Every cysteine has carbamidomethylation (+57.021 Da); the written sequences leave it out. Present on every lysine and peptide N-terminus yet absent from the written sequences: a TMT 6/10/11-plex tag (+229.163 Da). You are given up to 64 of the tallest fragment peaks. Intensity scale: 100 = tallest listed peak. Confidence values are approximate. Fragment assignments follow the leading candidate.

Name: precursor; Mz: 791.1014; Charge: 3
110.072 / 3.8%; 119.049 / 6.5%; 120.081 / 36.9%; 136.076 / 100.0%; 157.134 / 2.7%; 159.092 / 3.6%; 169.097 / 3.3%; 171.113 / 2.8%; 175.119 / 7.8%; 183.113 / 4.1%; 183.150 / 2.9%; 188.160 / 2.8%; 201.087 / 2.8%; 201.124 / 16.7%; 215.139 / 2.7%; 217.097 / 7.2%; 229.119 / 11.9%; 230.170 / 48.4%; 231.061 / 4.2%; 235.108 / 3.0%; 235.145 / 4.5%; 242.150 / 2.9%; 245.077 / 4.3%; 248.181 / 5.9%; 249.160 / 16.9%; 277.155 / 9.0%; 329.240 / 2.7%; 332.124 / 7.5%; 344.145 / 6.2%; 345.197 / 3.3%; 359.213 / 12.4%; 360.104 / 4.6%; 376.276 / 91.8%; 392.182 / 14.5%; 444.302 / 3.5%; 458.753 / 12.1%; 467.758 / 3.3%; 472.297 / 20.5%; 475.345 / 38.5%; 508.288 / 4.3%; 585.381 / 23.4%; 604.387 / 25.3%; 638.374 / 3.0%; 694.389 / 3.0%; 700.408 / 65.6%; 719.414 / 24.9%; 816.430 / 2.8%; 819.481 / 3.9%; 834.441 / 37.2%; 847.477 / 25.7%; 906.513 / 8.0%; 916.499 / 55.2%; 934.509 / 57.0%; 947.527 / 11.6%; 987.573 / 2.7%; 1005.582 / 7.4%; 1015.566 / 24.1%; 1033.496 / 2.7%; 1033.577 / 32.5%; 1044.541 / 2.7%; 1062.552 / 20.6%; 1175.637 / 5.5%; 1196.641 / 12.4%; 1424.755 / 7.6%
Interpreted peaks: 376.276 [y1] | 475.345 [y2] | 604.387 [y3] | 719.414 [y4] | 834.441 [y5] | 947.527 [y6] | 1062.552 [y7] | 1175.637 [y8] | 359.213 [b1] | 472.297 [b2] | 585.381 [b3] | 700.408 [b4] | 847.477 [b5] | 934.509 [b6] | 1033.577 [b7] | 1196.641 [b8] | 1424.755 [b10] | 816.430 [y5-H2O] | 1044.541 [y7-H2O] | 916.499 [b6-H2O] | 1015.566 [b7-H2O] | 444.302 [a2] | 819.481 [a5] | 906.513 [a6] | 1005.582 [a7] | 201.124 [LD-CO internal] | 217.097 [FS-H2O internal] | 229.119 [LD internal] | 231.061 [DD internal] | 235.108 [FS internal] | 245.077 [DE internal] | 249.160 [YL-CO internal] | 277.155 [YL internal] | 344.145 [DID internal] | 360.104 [DDE internal] | 392.182 [YLD internal] | 120.081 [F immonium] | 136.076 [Y immonium] | 230.170 [tag ion]
Assignment: ELLDFSVYLDIDDEVK
Match confidence: 90%
Mods: only the fixed ones
Precursor neutral mass: 2370.282 Da
Order taken from the database: none

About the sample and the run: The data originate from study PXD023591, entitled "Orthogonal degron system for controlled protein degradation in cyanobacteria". Source species: Synechococcus elongatus PCC 7942 = FACHB-805. Recorded for this sample: strain: PCC 7942; method: TMT labelling, nanoLC-MS/MS Q Exactive HF-X, HCD DDA; mixed conditions: uninduced, 2 h induced, 4 h induced degron system (3 replicates each). The protease here was trypsin.